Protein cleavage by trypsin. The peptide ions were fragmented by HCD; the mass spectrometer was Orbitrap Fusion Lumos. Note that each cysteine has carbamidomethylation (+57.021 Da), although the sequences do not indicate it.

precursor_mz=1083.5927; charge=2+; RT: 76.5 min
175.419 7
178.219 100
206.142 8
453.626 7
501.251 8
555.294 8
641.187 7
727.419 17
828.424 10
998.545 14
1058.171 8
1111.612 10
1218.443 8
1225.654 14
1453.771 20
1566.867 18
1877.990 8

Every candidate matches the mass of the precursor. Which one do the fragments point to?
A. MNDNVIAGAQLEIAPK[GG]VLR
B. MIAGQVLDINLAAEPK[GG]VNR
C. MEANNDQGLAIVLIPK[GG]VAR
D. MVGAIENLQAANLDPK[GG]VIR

Answer: B (MIAGQVLDINLAAEPK[GG]VNR). Match counts for b and y ions: 0 for A, 9 for B, 0 for C and 1 for D.

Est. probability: 99%
Matched peaks: {"727.419": "y5", "998.545": "y8", "1111.612": "y9", "1225.654": "y10", "1453.771": "y12", "1566.867": "y13", "501.251": "b5", "828.424": "b8", "1877.990": "b17"}